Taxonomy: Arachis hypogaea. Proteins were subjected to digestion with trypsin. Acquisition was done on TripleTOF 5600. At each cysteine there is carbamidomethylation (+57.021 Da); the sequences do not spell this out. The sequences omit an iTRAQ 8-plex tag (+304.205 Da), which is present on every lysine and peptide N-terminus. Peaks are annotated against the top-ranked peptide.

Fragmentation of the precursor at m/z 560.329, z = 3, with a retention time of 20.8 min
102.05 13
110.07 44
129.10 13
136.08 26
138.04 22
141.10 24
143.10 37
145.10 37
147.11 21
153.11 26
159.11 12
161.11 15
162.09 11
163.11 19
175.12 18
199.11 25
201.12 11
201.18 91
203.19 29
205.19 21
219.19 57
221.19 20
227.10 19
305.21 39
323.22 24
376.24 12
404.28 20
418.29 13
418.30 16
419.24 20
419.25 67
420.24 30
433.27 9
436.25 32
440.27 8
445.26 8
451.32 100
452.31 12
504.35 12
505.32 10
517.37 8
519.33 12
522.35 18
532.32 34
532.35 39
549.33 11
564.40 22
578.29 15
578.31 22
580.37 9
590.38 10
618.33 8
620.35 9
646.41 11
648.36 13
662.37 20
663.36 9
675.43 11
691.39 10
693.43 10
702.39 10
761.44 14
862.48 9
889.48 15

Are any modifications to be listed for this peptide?
No modifications to list.

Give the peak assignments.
{"451.32": "y1+", "564.40": "y2+", "693.43": "y3+", "419.25": "b1+", "532.35": "b2+", "889.48": "b5+", "675.43": "y3-H2O+", "504.35": "a2+", "102.05": "imm E", "305.21": "cleaved tag"}

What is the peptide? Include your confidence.
1. NILEDPELK 0.99

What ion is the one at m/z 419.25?
The ion at m/z 419.25 is b1+, corresponding to the first residue (N), charge 1+.